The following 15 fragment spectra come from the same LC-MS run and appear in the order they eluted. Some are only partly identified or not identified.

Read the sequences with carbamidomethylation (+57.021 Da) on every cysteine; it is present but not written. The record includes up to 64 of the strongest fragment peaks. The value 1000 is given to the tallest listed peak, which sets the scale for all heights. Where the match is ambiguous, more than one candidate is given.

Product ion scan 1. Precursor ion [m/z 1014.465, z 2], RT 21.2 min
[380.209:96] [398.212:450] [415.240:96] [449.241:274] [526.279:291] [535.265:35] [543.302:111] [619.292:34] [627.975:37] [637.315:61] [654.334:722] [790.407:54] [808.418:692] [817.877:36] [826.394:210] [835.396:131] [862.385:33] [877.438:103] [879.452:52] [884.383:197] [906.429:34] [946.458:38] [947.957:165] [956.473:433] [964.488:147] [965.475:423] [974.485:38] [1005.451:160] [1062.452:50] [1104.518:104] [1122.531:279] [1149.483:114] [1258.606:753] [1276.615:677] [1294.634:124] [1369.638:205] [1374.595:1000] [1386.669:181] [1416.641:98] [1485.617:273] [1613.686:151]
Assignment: FIHQQPQSSS(ph)PVYGSSAK
Estimated confidence: 0.85
Close rivals: FIHQQPQSS(ph)SPVYGSSAK (prob. 0.10)
The peaks do not settle the modification site.
Fragment annotation for the first candidate:
ion	m/z
y5	449.241
y8	808.418
y10	1062.452
y11	1149.483
y13	1374.595
y16++	884.383
b3	398.212
b4	526.279
b5	654.334
b7	879.452
b12	1416.641
b15++	862.385
y8-H2O	790.407
y9-H3PO4	877.438
y10-H3PO4	964.488
y13-H3PO4	1276.615
y14-NH3	1485.617
y15-NH3	1613.686
y16-H3PO4++	835.396
b3-H2O	380.209
b5-NH3	637.315
b10-H3PO4	1122.531
parent-H3PO4++	965.475
parent-H2O++	1005.451

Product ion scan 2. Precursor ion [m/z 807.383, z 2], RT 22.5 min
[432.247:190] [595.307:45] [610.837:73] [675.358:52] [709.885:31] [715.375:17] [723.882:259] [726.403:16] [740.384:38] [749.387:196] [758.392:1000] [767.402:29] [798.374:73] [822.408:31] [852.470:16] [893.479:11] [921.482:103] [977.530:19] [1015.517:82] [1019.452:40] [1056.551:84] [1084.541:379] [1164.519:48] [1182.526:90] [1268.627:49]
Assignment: S(ph)PESRPSVVYPSTK
Estimated confidence: 0.99
Close rivals: -
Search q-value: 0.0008
Fragment annotation:
ion	m/z
y4	432.247
y5	595.307
y9	977.530
y11++	610.837
y12++	675.358
y13++	723.882
b9	1019.452
b10	1182.526
y13-NH3++	715.375
b8-H3PO4	822.408
b9-H3PO4	921.482
b10-H3PO4	1084.541
b10-H2O	1164.519
b12-H3PO4	1268.627
parent-H3PO4++	758.392
parent-H2O++	798.374

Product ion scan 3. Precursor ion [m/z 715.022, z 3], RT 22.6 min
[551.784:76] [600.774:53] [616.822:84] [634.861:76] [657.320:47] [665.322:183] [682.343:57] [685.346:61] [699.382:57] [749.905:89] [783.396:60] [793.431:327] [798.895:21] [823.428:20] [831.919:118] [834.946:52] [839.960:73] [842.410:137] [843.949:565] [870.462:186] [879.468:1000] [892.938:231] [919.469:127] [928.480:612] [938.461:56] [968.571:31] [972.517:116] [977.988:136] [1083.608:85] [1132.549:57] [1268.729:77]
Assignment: TSVATSTEGKDKDVTLS(ph)PVK
Estimated confidence: 0.85
Close rivals: TSVATSTEGKDKDVT(ph)LSPVK (prob. 0.15)
The peaks do not settle the modification site.
Fragment annotation for the first candidate:
ion	m/z
y7	823.428
y8	938.461
y14++	798.895
y15++	842.410
y16++	892.938
y18++	977.988
y9-H3PO4	968.571
y10-H3PO4	1083.608
y12-H3PO4	1268.729
y12-H3PO4++	634.861
y13-H3PO4++	699.382
y14-H3PO4++	749.905
y15-H3PO4++	793.431
y16-H3PO4++	843.949
y17-H3PO4++	879.468
y19-H3PO4++	972.517

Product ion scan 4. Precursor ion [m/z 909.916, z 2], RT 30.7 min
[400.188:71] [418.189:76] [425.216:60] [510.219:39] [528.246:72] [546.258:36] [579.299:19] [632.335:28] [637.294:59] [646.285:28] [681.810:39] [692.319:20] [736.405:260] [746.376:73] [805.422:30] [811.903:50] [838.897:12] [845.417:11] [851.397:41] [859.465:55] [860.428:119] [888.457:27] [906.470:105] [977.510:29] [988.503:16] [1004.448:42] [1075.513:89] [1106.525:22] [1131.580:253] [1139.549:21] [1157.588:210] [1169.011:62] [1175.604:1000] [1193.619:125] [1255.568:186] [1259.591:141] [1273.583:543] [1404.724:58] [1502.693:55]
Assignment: TSQTQPTATS(ph)PLTSYR
Estimated confidence: 0.90
Close rivals: TSQTQPTAT(ph)SPLTSYR (prob. 0.05)
The peaks do not settle the modification site.
Fragment annotation for the first candidate:
ion	m/z
y3	425.216
y6	736.405
y8	1004.448
y11	1273.583
y11++	637.294
y13	1502.693
b4	418.189
b5	546.258
y7-H3PO4	805.422
y8-H3PO4	906.470
y9-H3PO4	977.510
y11-H3PO4	1175.604
y11-H2O	1255.568
y12-H2O++	692.319
y13-H3PO4	1404.724
b4-H2O	400.188
b5-H2O	528.246

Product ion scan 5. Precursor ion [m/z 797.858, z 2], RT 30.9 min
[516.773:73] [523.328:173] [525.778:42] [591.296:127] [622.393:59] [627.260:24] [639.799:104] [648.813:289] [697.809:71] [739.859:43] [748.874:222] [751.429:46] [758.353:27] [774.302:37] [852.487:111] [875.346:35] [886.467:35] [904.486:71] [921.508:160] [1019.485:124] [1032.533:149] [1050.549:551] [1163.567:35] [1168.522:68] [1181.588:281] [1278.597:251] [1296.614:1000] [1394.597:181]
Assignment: TVDMES(ph)TEVFTKK
Estimated confidence: 0.95
Close rivals: -
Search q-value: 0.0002
Fragment annotation:
ion	m/z
y4	523.328
y5	622.393
y6	751.429
y7	852.487
y8	1019.485
y11	1394.597
y11++	697.809
y8-H3PO4	921.508
y9-H3PO4	1050.549
y9-H3PO4++	525.778
y10-H3PO4	1181.588
y10-H3PO4++	591.296
y11-H3PO4	1296.614
y11-H3PO4++	648.813
b8-H3PO4	875.346
parent-H3PO4++	748.874

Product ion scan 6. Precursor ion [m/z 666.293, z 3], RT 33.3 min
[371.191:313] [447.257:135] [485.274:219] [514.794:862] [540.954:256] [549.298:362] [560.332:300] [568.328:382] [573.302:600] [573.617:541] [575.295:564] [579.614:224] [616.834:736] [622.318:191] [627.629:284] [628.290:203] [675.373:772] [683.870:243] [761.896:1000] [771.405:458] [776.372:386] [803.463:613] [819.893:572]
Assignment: YPSS(ph)ISSS(ph)PQKDLTQAK
Estimated confidence: 0.35
Close rivals: YPSSIS(ph)SS(ph)PQKDLTQAK (prob. 0.25); YPSSISS(ph)S(ph)PQKDLTQAK (prob. 0.10); YPS(ph)SISSS(ph)PQKDLTQAK (prob. 0.10)
The peaks do not settle the modification site.
Fragment annotation for the first candidate:
ion	m/z
y4	447.257
y5	560.332
y6	675.373
y7	803.463
y9++	514.794
y10-H3PO4++	549.298
y14-H3PO4++	776.372
y15-H3PO4++	819.893
QKDL internal	485.274

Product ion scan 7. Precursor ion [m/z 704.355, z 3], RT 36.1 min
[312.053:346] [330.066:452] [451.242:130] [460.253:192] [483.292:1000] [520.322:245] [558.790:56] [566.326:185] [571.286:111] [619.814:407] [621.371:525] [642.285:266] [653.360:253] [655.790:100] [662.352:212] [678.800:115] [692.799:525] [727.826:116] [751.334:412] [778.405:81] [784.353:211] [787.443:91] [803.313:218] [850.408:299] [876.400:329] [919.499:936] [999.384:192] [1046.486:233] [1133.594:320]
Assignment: LGLHVTPSNVDQVST(ph)PPAAK
Estimated confidence: 0.85
Close rivals: -
Fragment annotation:
ion	m/z
y5	483.292
y7	751.334
y8	850.408
b5	520.322
b6	621.371
b9	919.499
b9++	460.253
b11	1133.594
y6-H3PO4	566.326
y7-H3PO4	653.360
b8-H2O	787.443
b11-NH3++	558.790

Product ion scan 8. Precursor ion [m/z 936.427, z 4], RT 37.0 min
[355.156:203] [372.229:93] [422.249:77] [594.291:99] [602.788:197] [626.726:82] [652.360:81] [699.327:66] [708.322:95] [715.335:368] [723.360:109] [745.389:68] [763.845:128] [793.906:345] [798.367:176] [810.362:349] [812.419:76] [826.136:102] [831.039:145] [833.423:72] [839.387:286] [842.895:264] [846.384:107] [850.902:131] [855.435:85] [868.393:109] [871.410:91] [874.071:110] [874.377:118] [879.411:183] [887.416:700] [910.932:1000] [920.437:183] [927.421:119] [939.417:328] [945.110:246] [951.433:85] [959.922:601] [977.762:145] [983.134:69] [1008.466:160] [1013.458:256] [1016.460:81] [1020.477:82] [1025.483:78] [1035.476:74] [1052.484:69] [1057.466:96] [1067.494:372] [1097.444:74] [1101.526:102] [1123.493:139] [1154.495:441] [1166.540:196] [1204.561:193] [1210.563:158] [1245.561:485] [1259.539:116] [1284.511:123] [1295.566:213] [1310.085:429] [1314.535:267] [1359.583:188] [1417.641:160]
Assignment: LSSGPEQITLEASSTEGHPGAPS(ph)PQHTDQTEAFQK
Estimated confidence: 0.90
Close rivals: -
Fragment annotation:
ion	m/z
y6	723.360
y9	1067.494
y10	1204.561
y10++	602.788
y12++	715.335
y17++	959.922
y27+++	977.762
y34+++	1210.563
b7	699.327
b8	812.419
b21++	1025.483
y7-H2O	833.423
y14-H3PO4++	798.367
y15-NH3++	874.377
y17-H3PO4++	910.932
y22-H3PO4++	1166.540
y24-H3PO4++	1245.561
y25-H3PO4++	1310.085

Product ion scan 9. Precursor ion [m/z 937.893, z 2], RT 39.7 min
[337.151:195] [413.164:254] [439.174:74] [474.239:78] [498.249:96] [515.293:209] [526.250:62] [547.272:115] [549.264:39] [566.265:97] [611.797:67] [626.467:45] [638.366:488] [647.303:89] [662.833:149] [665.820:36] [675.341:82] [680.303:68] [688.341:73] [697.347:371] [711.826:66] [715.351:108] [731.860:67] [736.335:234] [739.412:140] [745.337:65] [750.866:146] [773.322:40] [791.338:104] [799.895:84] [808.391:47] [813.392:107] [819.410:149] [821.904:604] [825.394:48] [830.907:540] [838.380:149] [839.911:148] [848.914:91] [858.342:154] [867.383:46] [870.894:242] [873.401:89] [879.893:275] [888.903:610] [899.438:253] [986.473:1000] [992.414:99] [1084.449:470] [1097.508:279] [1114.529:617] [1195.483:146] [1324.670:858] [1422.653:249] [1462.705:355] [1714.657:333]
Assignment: TPSS(ph)PLQSCTPSLS(ph)PR
Estimated confidence: 0.75
Close rivals: TPS(ph)SPLQSCTPSLS(ph)PR (prob. 0.10); T(ph)PSSPLQSCTPSLS(ph)PR (prob. 0.05)
The peaks do not settle the modification site.
Fragment annotation for the first candidate:
ion	m/z
y3	439.174
y6	736.335
y9	1084.449
y12	1422.653
y12++	711.826
b7	791.338
y6-H3PO4	638.366
y7-H3PO4	739.412
y8-H3PO4	899.438
y9-H3PO4	986.473
y10-H3PO4	1114.529
y10-NH3	1195.483
y12-H3PO4	1324.670
y12-H3PO4++	662.833
y15-H3PO4++	838.380
b7-H2O	773.322
parent-H3PO4++	888.903

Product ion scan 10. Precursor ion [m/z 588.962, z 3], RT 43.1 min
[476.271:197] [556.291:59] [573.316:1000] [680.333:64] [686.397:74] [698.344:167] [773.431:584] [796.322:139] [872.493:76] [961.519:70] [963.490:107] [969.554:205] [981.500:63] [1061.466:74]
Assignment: S(ph)ASVNKEPVSLPGIMR
Estimated confidence: 0.60
Close rivals: SAS(ph)VNKEPVSLPGIMR (prob. 0.30)
The peaks do not settle the modification site.
Fragment annotation for the first candidate:
ion	m/z
y5	573.316
y6	686.397
y7	773.431
y8	872.493
y9	969.554
b7	796.322
y5-NH3	556.291
b7-H3PO4	698.344
b10-H3PO4	981.500
b10-H2O	1061.466

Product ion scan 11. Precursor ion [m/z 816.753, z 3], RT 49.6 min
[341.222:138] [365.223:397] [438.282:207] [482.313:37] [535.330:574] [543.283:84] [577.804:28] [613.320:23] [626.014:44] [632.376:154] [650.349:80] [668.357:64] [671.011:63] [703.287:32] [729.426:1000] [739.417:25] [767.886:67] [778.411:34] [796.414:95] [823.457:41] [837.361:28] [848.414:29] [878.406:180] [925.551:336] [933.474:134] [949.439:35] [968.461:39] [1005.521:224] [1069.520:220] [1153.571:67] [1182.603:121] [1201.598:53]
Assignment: TLSSPSLQTDGIAAT(ph)PVPPPPPPK
Estimated confidence: 0.25
Close rivals: TLSS(ph)PSLQTDGIAATPVPPPPPPK (prob. 0.20); T(ph)LSSPSLQTDGIAATPVPPPPPPK (prob. 0.05); TLS(ph)SPSLQTDGIAATPVPPPPPPK (prob. 0.05)
The peaks do not settle the modification site.
Fragment annotation for the first candidate:
ion	m/z
y3	341.222
y4	438.282
y5	535.330
y6	632.376
y7	729.426
y7++	365.223
y9	925.551
b7-H2O	668.357
b8-H2O	796.414
b11-H2O	1069.520
b12-H2O	1182.603

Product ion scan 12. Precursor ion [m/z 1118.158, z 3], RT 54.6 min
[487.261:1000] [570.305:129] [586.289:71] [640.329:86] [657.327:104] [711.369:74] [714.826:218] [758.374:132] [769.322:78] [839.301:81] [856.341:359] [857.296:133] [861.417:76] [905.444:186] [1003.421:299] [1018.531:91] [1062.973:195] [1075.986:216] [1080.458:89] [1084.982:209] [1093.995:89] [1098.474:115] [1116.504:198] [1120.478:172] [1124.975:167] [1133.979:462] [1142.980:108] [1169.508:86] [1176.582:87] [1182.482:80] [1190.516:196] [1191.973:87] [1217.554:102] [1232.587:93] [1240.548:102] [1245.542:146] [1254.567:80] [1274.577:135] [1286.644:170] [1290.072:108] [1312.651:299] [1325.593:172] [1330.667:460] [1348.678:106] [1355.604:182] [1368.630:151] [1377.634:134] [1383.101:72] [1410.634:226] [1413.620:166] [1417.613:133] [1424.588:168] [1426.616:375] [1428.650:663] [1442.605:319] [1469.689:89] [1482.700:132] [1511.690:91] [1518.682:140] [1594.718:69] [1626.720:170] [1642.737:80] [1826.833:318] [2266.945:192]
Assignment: TVAISDAAQLPHDYCTT(ph)PGGTLFSTT(ph)PGGTR
Estimated confidence: 0.80
Close rivals: -
Fragment annotation:
ion	m/z
y5	487.261
y7	769.322
y9	1003.421
y10	1116.504
y11	1217.554
y12	1274.577
y14	1428.650
y14++	714.826
y21++	1191.973
b15	1642.737
y8-H3PO4	758.374
y9-H3PO4	905.444
y10-H3PO4	1018.531
y14-H3PO4	1330.667
y14-H2O	1410.634
y15-H3PO4	1511.690
y21-H3PO4++	1142.980
b7-H2O	640.329
b8-H2O	711.369
b17-H3PO4	1826.833
b23-NH3++	1240.548
b26-H2O++	1424.588

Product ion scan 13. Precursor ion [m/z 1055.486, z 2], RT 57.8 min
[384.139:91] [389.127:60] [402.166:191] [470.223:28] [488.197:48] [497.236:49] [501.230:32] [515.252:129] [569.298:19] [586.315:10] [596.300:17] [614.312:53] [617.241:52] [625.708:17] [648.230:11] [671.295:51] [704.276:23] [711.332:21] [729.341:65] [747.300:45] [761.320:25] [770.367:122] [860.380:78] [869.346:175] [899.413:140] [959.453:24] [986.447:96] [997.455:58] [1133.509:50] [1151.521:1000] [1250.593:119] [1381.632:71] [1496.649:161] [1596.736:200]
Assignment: SRIM(ox)GLSESSSETSKLS(ph)SK
Estimated confidence: 0.20
Close rivals: VQDLSAGGQGS(ph)LTDSGPERR (prob. 0.20); SRIM(ox)GLSESSSETSKLSS(ph)K (prob. 0.15)
Fragment annotation for the first candidate:
ion	m/z
y6	729.341
y8	959.453
y10	1133.509
b11	1151.521
b13	1381.632
b15	1596.736
y6-H2O	711.332

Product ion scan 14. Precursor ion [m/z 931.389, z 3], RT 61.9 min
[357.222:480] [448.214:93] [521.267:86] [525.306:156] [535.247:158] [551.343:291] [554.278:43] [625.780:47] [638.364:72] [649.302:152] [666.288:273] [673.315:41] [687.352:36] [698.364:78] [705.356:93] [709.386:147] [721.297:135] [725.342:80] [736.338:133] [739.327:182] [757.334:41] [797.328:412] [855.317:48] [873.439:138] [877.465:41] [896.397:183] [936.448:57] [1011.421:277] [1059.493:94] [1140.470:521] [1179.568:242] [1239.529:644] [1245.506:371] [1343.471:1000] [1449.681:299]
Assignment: RGTS(ph)LMEDDEEPIVEDVMMSSEGR
Estimated confidence: 0.55
Close rivals: RGT(ph)SLMEDDEEPIVEDVMMSSEGR (prob. 0.30)
The peaks do not settle the modification site.
Fragment annotation for the first candidate:
ion	m/z
y4	448.214
y5	535.247
y6	666.288
y7	797.328
y8	896.397
y9	1011.421
y10	1140.470
y11	1239.529
y13	1449.681
y13++	725.342
b11	1343.471
b11-H3PO4	1245.506
PIVED internal	554.278

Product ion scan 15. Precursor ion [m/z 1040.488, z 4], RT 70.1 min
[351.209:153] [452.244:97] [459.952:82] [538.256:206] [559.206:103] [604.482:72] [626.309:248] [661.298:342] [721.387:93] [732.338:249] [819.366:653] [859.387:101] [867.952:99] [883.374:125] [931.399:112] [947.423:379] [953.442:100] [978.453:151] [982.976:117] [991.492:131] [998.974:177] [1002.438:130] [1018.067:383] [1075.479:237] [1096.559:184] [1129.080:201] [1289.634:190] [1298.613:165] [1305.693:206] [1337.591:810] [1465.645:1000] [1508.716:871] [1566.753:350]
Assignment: GPLPSPTAGLEESSGQGPSS(ph)PVALLGQVQDFQQSAECQPK
Estimated confidence: 0.60
Close rivals: GPLPSPTAGLEESSGQGPS(ph)SPVALLGQVQDFQQSAECQPK (prob. 0.15); GPLPSPTAGLEES(ph)SGQGPSSPVALLGQVQDFQQSAECQPK (prob. 0.05)
The peaks do not settle the modification site.
Fragment annotation for the first candidate:
ion	m/z
y5	661.298
y6	732.338
y7	819.366
y8	947.423
y9	1075.479
y9++	538.256
y11	1337.591
y12	1465.645
b5	452.244
b8	721.387
b16	1508.716

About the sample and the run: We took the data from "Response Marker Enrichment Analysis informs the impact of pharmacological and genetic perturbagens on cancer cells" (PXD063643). Species of origin: Homo sapiens. Experimental condition: strain: P31/FUJ; material: acute myeloid leukaemia cell line cells; health: acute myeloid leukaemia; extract: phosphopeptide enrichment (TiO2). The peptides come from proteins digested with trypsin. Acquisition was done on Q Exactive.